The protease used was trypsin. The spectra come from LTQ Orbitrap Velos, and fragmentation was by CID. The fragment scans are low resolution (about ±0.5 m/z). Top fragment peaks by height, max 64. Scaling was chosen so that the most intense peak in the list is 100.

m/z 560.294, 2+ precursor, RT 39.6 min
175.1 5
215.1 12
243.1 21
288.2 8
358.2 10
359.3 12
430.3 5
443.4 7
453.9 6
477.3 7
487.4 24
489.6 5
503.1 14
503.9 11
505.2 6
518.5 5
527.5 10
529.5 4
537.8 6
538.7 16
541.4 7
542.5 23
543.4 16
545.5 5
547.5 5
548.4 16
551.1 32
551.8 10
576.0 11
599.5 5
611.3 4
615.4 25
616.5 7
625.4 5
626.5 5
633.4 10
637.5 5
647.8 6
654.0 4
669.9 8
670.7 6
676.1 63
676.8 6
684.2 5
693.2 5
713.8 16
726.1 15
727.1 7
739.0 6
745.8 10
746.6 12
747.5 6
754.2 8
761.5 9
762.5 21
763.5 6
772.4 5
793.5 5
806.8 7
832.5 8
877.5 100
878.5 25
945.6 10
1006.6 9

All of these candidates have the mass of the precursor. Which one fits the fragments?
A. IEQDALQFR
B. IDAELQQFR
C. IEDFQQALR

IEDFQQALR, choice C. b and y ions matched: 7 for A, 6 for B and 16 for C.

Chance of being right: 99%
Annotation: y1 = 175.1, a2 = 215.1, b2 = 243.1, y2 = 288.2, b3 = 358.2, y3 = 359.3, a4 = 477.3, y4 = 487.4, b4 = 505.2, parent-18^2 = 551.1, y5 = 615.4, y5 M+1 = 616.5, b5 = 633.4, b6 = 761.5, y6 = 762.5, y6 M+1 = 763.5, b7 = 832.5, y7 = 877.5, y7 M+1 = 878.5, b8 = 945.6, y8 = 1006.6